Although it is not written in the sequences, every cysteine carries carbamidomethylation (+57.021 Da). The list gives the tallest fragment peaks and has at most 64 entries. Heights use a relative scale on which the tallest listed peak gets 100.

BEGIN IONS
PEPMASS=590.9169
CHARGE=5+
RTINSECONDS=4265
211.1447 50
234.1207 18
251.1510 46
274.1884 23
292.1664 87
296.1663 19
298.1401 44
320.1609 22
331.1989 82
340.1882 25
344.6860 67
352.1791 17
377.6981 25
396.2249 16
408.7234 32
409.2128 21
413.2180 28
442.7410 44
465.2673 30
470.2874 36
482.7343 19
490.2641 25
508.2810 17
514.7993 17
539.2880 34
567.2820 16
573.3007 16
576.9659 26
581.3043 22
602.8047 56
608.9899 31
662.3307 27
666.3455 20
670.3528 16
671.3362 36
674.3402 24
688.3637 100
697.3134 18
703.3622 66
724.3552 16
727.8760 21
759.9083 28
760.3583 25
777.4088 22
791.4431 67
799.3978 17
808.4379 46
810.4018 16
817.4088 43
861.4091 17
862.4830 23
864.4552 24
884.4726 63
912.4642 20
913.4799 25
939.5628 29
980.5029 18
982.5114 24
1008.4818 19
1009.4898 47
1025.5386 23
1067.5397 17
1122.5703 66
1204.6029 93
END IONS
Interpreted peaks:
274.19	y2
490.26	y4
688.36	y6
344.69	y6++
817.41	y7
352.18	b6++
408.72	b7++
465.27	b8++
514.80	b9++
864.46	b15++
608.99	b16+++
573.30	y5-H2O
670.35	y6-H2O
671.34	y6-NH3
340.19	internal PLE
567.28	internal PKDEP
666.35	internal PKDEPV
Best hit: KPQPDHILVTEPKDEPVPLEPTSEVR
Estimated confidence: strong
Elemental formula: C131H212N34O43
Calculated monoisotopic mass: 2949.5448 Da
Precursor error: +1.1 ppm
Intensity explained: 25%
Bonds covered: 10 of 25
Precursor neutral mass: 2949.548 Da
Stretches of unproven order: K1-H6, T10-E15, V17-L19, P21-T22, S23-E24, V25-R26

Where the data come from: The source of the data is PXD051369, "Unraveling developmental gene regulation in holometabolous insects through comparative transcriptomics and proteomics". Taxonomy: Bombyx mori. Sample conditions: material: whole animal; time: pupa, day 3 post-pupation; stage: pupa. The enzyme used for digestion was trypsin. MS/MS on Orbitrap Exploris 480, fragmentation by HCD.